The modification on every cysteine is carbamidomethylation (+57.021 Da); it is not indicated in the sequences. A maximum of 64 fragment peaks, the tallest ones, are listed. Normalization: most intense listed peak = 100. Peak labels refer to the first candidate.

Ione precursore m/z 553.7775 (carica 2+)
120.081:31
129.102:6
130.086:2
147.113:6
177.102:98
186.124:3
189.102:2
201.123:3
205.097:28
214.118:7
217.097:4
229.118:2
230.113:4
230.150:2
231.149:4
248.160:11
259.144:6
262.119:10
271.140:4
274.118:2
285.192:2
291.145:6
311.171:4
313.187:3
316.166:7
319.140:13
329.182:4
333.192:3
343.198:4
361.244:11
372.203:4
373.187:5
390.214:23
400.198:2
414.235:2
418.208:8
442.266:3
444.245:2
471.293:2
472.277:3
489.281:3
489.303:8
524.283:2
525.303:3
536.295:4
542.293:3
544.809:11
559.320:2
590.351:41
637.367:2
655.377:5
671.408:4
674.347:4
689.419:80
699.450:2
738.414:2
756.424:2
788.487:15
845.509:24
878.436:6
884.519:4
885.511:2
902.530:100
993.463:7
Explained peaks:
- 559.320: y5
- 674.347: y6
- 878.436: y8
- 993.463: y9
- 229.118: b2
- 542.293: y5-17
- 201.123: a2
- 120.081: Imm-F
Possible identities:
  IDGFDEAALR - 0.70
  LDGFDEAALR - 0.10
  IDDAMAELTK - 0.05
Apparently also in the isolation window: GFGGVVTQLTK/2 at m/z 553.81, with y1 147.113, b2 205.097, y2 248.160, b3 262.119, b4 319.140, y3 361.244, b5 418.208, y4 489.303, y5 590.351, y6 689.419, y7 788.487, y8 845.509, y9 902.530

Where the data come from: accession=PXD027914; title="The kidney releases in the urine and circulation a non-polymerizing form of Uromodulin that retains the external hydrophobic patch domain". Sample details: organism: Homo sapiens; method: Orbitrap Fusion Lumos, trypsin digest, EThcD. Proteins were subjected to digestion with trypsin. Fragmentation = HCD.